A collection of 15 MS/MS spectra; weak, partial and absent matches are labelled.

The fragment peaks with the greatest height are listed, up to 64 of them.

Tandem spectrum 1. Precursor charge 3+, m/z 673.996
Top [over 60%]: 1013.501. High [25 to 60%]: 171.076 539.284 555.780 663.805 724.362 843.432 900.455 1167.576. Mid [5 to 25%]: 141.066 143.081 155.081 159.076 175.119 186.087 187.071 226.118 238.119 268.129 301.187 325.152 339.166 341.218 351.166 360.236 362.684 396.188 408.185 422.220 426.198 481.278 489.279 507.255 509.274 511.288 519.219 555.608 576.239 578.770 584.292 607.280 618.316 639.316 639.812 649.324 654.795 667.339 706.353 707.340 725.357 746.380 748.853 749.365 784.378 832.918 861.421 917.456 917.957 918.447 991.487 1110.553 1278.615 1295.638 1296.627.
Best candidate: GEP(ox)GP(ox)VGVQGPP(ox)GPAGEEGKR
Confidence: 70%
Neutral mass: 2018.966 Da
Peak identities: 1013.501 [y10], 555.780 [y11++], 843.432 [y8], 900.455 [y9], 1167.576 [y12], 539.284 [int P(ox)GP(ox)VGV], 171.076 [int P(ox)G], 159.076 [a2], 1110.553 [y11], 422.220 [y8++], 746.380 [y7], 175.119 [y1], 187.071 [b2], 507.255 [y10++], 489.279 [y4], 917.957 [y19++ isotope], 268.129 [int GPP(ox)], 584.292 [y12++], 360.236 [y3], 143.081 [int P(ox)G-CO], 155.081 [int GP], 639.812 [y13-NH3++], 226.118 [int GPA], 917.456 [y19++], 639.316 [y13-H2O++], 707.340 [b8-H2O], 1278.615 [y13-NH3], 325.152 [int GPP(ox)G], 618.316 [y5], 339.166 [int P(ox)GPA], 186.087 [int QG], 1295.638 [y13], 396.188 [int QGPP(ox)]

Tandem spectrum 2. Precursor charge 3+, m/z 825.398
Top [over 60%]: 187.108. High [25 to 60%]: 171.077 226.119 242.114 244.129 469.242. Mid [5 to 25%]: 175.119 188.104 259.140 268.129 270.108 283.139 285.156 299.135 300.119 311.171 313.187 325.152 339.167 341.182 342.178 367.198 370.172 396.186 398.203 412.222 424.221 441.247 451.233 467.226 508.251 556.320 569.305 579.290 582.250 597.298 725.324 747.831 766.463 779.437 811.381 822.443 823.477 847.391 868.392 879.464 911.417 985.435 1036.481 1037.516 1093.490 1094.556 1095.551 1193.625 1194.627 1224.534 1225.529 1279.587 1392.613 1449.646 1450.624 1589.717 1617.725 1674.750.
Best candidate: APGPQGFQGNPGEPGEPGVSGPMGPR
Confidence: 30%
Neutral mass: 2473.172 Da
Peak identities: 226.119 [b3], 451.233 [b5], 1674.750 [b18], 508.251 [b6], 1617.725 [b17], 175.119 [y1]

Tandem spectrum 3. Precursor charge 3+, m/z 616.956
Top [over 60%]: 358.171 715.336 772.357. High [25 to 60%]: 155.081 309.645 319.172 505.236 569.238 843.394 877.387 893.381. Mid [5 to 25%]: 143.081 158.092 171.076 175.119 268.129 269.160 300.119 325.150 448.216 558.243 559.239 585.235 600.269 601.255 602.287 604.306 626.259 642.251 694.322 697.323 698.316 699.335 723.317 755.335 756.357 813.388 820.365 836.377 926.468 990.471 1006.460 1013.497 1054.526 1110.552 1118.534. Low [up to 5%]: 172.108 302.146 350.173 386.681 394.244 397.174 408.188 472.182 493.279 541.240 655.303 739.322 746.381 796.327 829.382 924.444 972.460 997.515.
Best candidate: GPP(ox)GPM(ox)GPP(ox)GLAGPP(ox)GESGR
Confidence: 30%
Could also be: GPP(ox)GP(ox)MGPP(ox)GLAGPP(ox)GESGR (confidence 15%); GPP(ox)GP(ox)M(ox)GPPGLAGPP(ox)GESGR (confidence 10%); GPP(ox)GPM(ox)GP(ox)PGLAGPP(ox)GESGR (confidence 10%)
These differ only in where the modification sits.
Neutral mass: 1847.846 Da
Peak identities for the first candidate: 358.171 [y7++], 772.357 [y8], 715.336 [y7], 843.394 [y9], 505.236 [y5], 309.645 [y6++], 319.172 [y3], 155.081 [b2], 569.238 [b6], 893.381 [b10], 626.259 [b7], 448.216 [y4], 171.076 [int P(ox)G], 1006.460 [b11], 268.129 [b3], 175.119 [y1], 1013.497 [y11], 601.255 [y6-NH3], 723.317 [b8], 300.119 [int P(ox)GE], 755.335 [y8-NH3], 697.323 [y7-H2O], 325.150 [b4], 158.092 [y1-NH3], 143.081 [int P(ox)G-CO], 600.269 [y6-H2O], 386.681 [y8++], 541.240 [a6], 472.182 [int P(ox)GPM(ox)G], 397.174 [int PP(ox)GE], 302.146 [y3-NH3], 829.382 [b10-CH4SO]

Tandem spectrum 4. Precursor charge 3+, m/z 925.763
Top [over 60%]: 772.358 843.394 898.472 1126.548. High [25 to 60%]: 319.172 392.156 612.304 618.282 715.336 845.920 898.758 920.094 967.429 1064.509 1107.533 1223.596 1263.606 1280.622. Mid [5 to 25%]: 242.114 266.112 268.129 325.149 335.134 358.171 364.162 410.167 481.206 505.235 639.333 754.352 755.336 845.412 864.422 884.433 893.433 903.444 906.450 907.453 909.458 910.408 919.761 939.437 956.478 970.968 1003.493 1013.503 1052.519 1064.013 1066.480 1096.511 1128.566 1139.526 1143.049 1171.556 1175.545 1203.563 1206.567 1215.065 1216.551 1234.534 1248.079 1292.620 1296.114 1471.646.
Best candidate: QGPSGASGERGPP(ox)GP(ox)MGPP(ox)GLAGPP(ox)GESGR
Confidence: 15%
Could also be: QGPSGASGERGPP(ox)GPM(ox)GPP(ox)GLAGPP(ox)GESGR (confidence 15%); QGPSGASGERGP(ox)P(ox)GPMGPP(ox)GLAGPP(ox)GESGR (confidence 5%)
These differ only in where the modification sits.
Neutral mass: 2774.267 Da
Peak identities for the first candidate: 843.394 [y9], 772.358 [y8], 1126.548 [y12], 612.304 [y13++], 715.336 [y7], 1223.596 [y13], 1280.622 [y14], 920.094 [p-NH3+++], 1263.606 [y14-NH3], 319.172 [y3], 618.282 [y6], 967.429 [b11-NH3], 1234.534 [b14-NH3], 1013.503 [y11], 910.408 [b20++], 919.761 [p-H2O+++], 754.352 [y8-H2O], 410.167 [b5-NH3], 956.478 [y10], 268.129 [int GPP(ox)], 1139.526 [y24++], 755.336 [y8-NH3], 1203.563 [y26++], 242.114 [int GPS], 358.171 [y7++], 481.206 [b6-NH3], 1206.567 [y13-NH3], 325.149 [int GPP(ox)G], 266.112 [b3-NH3], 505.235 [y5]

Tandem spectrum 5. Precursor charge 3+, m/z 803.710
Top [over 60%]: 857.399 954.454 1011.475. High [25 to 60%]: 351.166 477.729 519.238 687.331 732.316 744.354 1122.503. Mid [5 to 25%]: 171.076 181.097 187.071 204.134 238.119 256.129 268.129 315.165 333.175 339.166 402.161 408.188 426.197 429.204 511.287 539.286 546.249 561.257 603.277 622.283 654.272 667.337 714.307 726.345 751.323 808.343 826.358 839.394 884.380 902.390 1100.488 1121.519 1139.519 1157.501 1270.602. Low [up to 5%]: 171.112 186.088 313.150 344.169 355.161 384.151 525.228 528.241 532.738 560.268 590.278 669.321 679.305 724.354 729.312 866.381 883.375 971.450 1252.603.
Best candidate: no reliable match
Neutral mass: 2408.108 Da

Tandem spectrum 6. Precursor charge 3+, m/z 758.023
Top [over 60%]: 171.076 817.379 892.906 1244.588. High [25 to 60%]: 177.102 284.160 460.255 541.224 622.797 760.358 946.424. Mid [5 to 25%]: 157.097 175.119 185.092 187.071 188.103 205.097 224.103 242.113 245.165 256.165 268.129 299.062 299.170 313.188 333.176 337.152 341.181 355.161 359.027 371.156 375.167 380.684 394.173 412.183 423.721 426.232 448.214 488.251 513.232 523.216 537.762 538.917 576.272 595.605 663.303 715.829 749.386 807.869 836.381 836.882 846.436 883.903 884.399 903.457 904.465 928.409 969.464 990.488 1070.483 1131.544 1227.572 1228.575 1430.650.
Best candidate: GEPGPPGPAGFAGPPGADGQPGAKGE
Confidence: 40%
Neutral mass: 2271.047 Da
Peak identities: 817.379 [b10], 946.424 [b11-H2O], 760.358 [b9], 333.176 [y3], 187.071 [b2]

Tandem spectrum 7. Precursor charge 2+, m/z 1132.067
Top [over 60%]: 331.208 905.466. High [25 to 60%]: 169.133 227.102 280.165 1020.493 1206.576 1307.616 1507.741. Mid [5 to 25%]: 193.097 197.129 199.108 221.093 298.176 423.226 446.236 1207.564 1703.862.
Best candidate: GYLPEPVTVTWN(deam)SGTLTN(deam)GVR
Confidence: 90%
Theoretical neutral mass: 2262.1168 Da
Neutral mass: 2262.119 Da
Peak identities: 331.208 [y3], 905.466 [y9], 227.102 [int PE], 1020.493 [y10], 1507.741 [y14], 1307.616 [y12], 1206.576 [y11], 169.133 [int PV-CO], 280.165 [int PVT-H2O], 446.236 [y4], 199.108 [int PE-CO], 197.129 [int PV], 193.097 [a2], 1703.862 [y16], 423.226 [int PEPV], 298.176 [int PVT], 221.093 [b2]

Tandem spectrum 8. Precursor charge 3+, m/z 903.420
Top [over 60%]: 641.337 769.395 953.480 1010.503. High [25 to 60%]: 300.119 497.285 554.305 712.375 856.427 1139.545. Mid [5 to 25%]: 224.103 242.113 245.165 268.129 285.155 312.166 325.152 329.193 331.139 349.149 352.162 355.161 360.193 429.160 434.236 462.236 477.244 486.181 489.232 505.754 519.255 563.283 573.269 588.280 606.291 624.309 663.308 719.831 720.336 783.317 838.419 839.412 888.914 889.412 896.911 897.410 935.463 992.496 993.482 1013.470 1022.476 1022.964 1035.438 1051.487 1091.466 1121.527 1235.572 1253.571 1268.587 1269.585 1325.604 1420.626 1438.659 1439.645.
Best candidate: unidentified
Neutral mass: 2707.238 Da

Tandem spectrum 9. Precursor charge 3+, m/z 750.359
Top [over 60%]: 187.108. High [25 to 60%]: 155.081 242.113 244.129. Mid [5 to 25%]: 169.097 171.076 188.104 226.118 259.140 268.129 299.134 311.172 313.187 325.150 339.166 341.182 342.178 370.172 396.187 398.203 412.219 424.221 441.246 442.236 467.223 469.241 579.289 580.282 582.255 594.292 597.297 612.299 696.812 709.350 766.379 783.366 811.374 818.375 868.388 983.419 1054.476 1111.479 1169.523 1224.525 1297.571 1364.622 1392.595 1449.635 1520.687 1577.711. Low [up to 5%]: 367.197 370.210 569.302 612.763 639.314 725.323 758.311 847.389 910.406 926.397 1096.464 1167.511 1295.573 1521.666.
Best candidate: unidentified
Neutral mass: 2248.055 Da

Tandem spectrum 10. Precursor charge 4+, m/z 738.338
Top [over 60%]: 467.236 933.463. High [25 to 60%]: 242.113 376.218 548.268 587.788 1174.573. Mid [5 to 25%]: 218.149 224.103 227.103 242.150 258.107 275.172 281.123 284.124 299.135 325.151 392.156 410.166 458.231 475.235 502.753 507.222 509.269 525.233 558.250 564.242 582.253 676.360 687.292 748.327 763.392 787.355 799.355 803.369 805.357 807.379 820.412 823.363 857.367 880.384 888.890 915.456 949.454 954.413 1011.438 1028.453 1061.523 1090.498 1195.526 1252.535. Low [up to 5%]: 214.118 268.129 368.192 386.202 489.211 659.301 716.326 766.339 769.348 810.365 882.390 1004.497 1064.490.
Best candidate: GPSGPQGP(ox)GGP(ox)P(ox)GP(ox)KGNSGEP(ox)GAP(ox)GSKGDTGAK
Confidence: 35%
Neutral mass: 2949.323 Da
Peak identities: 933.463 [y10], 467.236 [y10++], 376.218 [y4], 548.268 [y6], 587.788 [y13++], 1174.573 [y13], 242.113 [b3], 787.355 [b18-NH3++], 820.412 [y9], 558.250 [int P(ox)GSKGD], 284.124 [int GP(ox)P(ox)], 224.103 [b3-H2O], 227.103 [int P(ox)P(ox)], 915.456 [y10-H2O], 299.135 [b4], 507.222 [b6-NH3], 281.123 [b4-H2O], 763.392 [y8], 1061.523 [y12], 458.231 [y10-H2O++], 564.242 [b7-NH3], 502.753 [y11++], 242.150 [int P(ox)K], 676.360 [y7], 888.890 [b20++], 880.384 [b20-NH3++], 258.107 [int P(ox)GS], 275.172 [y3], 218.149 [y2], 214.118 [a3], 1004.497 [y11], 386.202 [int P(ox)GSK]

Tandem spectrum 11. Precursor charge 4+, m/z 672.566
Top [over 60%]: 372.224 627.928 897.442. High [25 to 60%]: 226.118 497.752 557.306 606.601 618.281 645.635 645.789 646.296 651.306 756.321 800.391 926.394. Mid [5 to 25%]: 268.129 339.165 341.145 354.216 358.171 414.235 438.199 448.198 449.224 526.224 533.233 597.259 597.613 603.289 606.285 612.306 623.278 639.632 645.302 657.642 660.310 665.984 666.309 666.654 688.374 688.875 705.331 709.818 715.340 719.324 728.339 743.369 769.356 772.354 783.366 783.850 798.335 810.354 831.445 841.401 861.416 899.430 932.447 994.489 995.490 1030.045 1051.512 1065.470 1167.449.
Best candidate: GAP(ox)GDRGEP(ox)GPP(ox)GPAGFAGPPGADGQPGAK
Confidence: 35%
Neutral mass: 2686.235 Da
Peak identities: 897.442 [y10], 372.224 [y4], 497.752 [y11++], 800.391 [y9], 926.394 [b10], 226.118 [int QP], 646.296 [b14++ isotope], 756.321 [b8], 557.306 [y6], 645.789 [b14++], 526.224 [int PGADGQ], 449.224 [y10++], 709.818 [b16++], 743.369 [y8], 341.145 [int PGAD], 268.129 [int P(ox)GP], 597.259 [b13++], 438.199 [int P(ox)GPP(ox)G], 1051.512 [y12], 995.490 [y11 isotope], 994.489 [y11], 810.354 [b18-NH3++], 339.165 [int P(ox)GPA], 354.216 [y4-H2O]

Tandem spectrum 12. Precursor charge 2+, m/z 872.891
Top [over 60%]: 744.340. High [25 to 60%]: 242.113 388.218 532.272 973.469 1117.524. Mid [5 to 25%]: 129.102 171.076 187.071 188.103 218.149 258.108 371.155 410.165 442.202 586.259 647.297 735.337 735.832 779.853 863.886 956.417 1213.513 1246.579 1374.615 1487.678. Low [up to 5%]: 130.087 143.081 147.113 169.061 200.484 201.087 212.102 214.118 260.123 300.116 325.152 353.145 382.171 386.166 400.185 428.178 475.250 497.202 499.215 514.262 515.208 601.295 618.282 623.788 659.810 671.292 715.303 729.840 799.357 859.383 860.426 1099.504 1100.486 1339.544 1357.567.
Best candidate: EGAP(ox)GAEGSP(ox)GRDGSP(ox)GAK
Confidence: 75%
Neutral mass: 1743.767 Da
Peak identities: 744.340 [y16++], 532.272 [y6], 388.218 [y4], 973.469 [y10], 1117.524 [y12], 242.113 [int GAP(ox)], 371.155 [b4], 863.886 [p-H2O++], 1246.579 [y13], 171.076 [int P(ox)G], 187.071 [b2], 1213.513 [b13], 1487.678 [y16], 735.832 [y16-NH3++], 735.337 [y16-H2O++], 410.165 [b5-H2O], 647.297 [y7], 1374.615 [y15], 586.259 [int P(ox)GRDGS], 129.102 [y1-H2O], 779.853 [y17++], 442.202 [int P(ox)GRD], 218.149 [y2], 258.108 [b3], 1099.504 [y12-H2O], 1100.486 [y12-NH3], 1339.544 [b15-H2O], 428.178 [b5], 147.113 [y1], 514.262 [y6-H2O], 353.145 [b4-H2O], 1357.567 [b15], 860.426 [y9], 475.250 [y5], 169.061 [b2-H2O], 499.215 [b6], 799.357 [y18-H2O++], 130.087 [y1-NH3], 143.081 [int P(ox)G-CO], 623.788 [y13++], 515.208 [int P(ox)GAEGS], 400.185 [a5], 201.087 [int AE]

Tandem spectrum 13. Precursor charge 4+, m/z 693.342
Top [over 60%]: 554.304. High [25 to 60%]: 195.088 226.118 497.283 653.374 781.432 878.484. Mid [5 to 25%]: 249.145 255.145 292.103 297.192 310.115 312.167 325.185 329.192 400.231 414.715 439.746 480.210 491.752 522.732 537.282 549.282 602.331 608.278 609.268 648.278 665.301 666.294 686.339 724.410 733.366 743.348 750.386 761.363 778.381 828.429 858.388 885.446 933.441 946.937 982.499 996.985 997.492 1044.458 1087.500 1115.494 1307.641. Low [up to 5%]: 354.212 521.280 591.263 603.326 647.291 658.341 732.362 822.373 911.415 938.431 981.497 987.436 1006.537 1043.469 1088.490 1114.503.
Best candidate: GHN(deam)GLQGLPGIAGHHGDQ(deam)GAPGSVGPAGPR
Confidence: 60%
Could also be: GHN(deam)GLQGLPGIAGHHGDQGAPGSVGPAGPR at M+1 (confidence 25%)
Either deamidation, or the instrument picked a heavier isotope.
Neutral mass: 2769.339 Da
Peak identities for the first candidate: 554.304 [y6], 497.283 [y5], 653.374 [y7], 226.118 [int GAP], 195.088 [b2], 778.381 [b8], 665.301 [b7], 400.231 [y4], 608.278 [b6], 329.192 [y3], 997.492 [y22++ isotope], 310.115 [b3], 537.282 [y6-NH3], 312.167 [y3-NH3], 255.145 [y2-NH3], 249.145 [y5++], 325.185 [int GLPG], 750.386 [a8], 996.985 [y22++], 648.278 [b7-NH3], 292.103 [b3-H2O], 761.363 [b8-NH3], 647.291 [b7-H2O]

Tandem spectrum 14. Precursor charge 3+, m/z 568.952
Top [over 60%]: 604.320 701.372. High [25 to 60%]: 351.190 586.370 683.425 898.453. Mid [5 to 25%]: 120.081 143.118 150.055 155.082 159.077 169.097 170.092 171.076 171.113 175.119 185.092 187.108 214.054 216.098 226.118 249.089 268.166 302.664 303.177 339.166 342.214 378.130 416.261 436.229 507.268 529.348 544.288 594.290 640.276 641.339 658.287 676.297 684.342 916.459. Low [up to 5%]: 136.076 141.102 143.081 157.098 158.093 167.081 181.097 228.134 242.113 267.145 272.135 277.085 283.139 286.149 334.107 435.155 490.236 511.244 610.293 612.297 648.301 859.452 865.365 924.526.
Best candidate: TM(ox)EGIGAIGGTPPAFNR
Confidence: 99%
Theoretical neutral mass: 1703.8301 Da
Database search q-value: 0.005
Neutral mass: 1703.834 Da
Specificity: one end was not made by the enzyme
Peak identities: 701.372 [y6], 604.320 [y5], 351.190 [y6++], 898.453 [y9-H2O], 302.664 [y5++], 175.119 [y1], 676.297 [b7], 507.268 [y4], 185.092 [b2-CH4SO], 658.287 [b7-H2O], 916.459 [y9], 249.089 [b2], 378.130 [b3], 169.097 [int PA], 143.118 [int GI-CO], 684.342 [y6-NH3], 436.229 [y3], 120.081 [imm F], 171.113 [int GI], 216.098 [int GGT], 159.077 [int GT], 648.301 [a7], 272.135 [y2-NH3], 612.297 [b7-CH4SO], 277.085 [int M(ox)E], 141.102 [int PA-CO], 158.093 [y1-NH3], 435.155 [b4], 228.134 [int GIG], 334.107 [int M(ox)EG], 490.236 [y4-NH3]

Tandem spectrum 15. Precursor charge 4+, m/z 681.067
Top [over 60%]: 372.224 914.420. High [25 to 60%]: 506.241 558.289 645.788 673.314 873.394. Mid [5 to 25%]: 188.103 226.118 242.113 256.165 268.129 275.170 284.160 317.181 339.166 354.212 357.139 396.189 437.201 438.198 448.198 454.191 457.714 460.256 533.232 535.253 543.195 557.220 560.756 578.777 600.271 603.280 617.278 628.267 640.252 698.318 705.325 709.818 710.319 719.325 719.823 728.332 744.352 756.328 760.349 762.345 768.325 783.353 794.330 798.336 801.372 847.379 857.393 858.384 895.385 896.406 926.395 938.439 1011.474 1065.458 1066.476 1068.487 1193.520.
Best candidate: GFSGLQGPP(ox)GPP(ox)GSPGEQGPSGASGP(ox)AGP(ox)R
Confidence: 15%
Could also be: GFSGLQGPP(ox)GPPGSP(ox)GEQGPSGASGP(ox)AGP(ox)R (confidence 15%)
These differ only in where the modification sits.
Neutral mass: 2720.239 Da
Peak identities for the first candidate: 914.420 [b10], 673.314 [y7], 801.372 [y9], 1011.474 [b11], 896.406 [b10-H2O], 744.352 [y8], 857.393 [b9], 1066.476 [y24++]

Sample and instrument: Origin (species): Homo sapiens. Sample conditions: strain: MV4-11; material: nuclear extract of leukemia cells; treatment: IgG control pull-down; extract: BRD4 immunopurification, on-bead digest. Digested with trypsin. MS instrument: Q Exactive | fragmentation: HCD.